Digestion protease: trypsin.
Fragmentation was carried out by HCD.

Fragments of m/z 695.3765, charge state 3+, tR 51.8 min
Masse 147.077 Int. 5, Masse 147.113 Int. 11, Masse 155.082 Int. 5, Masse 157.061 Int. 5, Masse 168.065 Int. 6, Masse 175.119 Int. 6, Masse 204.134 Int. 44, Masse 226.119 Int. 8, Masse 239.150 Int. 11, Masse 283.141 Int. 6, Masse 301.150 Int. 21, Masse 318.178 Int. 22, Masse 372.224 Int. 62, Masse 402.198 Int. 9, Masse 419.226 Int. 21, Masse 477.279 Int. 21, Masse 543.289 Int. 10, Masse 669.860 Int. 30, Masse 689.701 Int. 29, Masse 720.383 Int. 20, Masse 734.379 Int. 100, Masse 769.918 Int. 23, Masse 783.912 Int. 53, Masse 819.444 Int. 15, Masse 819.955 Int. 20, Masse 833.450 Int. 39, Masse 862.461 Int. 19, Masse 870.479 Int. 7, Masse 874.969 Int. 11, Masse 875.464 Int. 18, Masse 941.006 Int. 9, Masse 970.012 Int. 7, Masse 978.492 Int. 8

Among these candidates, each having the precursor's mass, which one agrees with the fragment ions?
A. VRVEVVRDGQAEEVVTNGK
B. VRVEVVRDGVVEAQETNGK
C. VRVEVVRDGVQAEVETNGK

Option A: VRVEVVRDGQAEEVVTNGK. Match counts for b and y ions: 10 for A, 7 for B and 7 for C.

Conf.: 0.99
Matched peaks:
ion	m/z
y1+	147.113
y2+	204.134
y3+	318.178
y4+	419.226
b8++	477.279
b12++	669.860
b13++	734.379
b14++	783.912
b15++	833.450
b17++	941.006
y3-NH3+	301.150
y4-NH3+	402.198
b2-NH3+	239.150
b16-H2O++	874.969
p-NH3+++	689.701
b16-H2O++ M+1	875.464